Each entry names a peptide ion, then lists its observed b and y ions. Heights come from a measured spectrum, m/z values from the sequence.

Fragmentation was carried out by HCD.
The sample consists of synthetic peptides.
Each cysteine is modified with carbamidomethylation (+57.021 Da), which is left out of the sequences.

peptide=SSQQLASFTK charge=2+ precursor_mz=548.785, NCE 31
(147.113 m/z, 19) <y1>
(175.071 m/z, 26) <b2>
(248.160 m/z, 29) <y2>
(303.130 m/z, 9) <b3>
(395.229 m/z, 18) <y3>
(431.188 m/z, 14) <b4>
(461.753 m/z, 6) <y8^2+>
(482.261 m/z, 61) <y4>
(505.269 m/z, 6) <y9^2+>
(544.273 m/z, 6) <b5>
(553.298 m/z, 100) <y5>
(666.382 m/z, 95) <y6>
(794.441 m/z, 95) <y7>
(922.499 m/z, 24) <y8>
(1009.531 m/z, 1) <y9>

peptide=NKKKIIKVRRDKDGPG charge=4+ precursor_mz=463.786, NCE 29
(173.092 m/z, 11) <y2>
(230.114 m/z, 13) <y3>
(243.145 m/z, 16) <b2>
(414.242 m/z, 11) <y11^3+>
(422.294 m/z, 13) <b10^3+>
(460.637 m/z, 18) <b11^3+>
(473.235 m/z, 16) <y5>
(494.635 m/z, 42) <y13^3+>
(537.334 m/z, 100) <y14^3+>
(541.677 m/z, 26) <b13^3+>
(560.685 m/z, 18) <b14^3+>
(564.318 m/z, 24) <y10^2+>
(580.032 m/z, 34) <y15^3+>
(620.860 m/z, 39) <y11^2+>
(677.402 m/z, 26) <y12^2+>
(741.449 m/z, 21) <y13^2+>

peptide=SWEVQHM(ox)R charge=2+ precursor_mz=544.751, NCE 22
(175.119 m/z, 17) <y1>
(274.119 m/z, 100) <b2>
(322.154 m/z, 33) <y2>
(403.161 m/z, 67) <b3>
(408.195 m/z, 67) <y6^2+>
(459.213 m/z, 50) <y3>
(501.235 m/z, 17) <y7^2+>
(502.230 m/z, 17) <b4>
(587.272 m/z, 50) <y4>
(686.340 m/z, 83) <y5>
(767.347 m/z, 17) <b6>
(815.383 m/z, 100) <y6>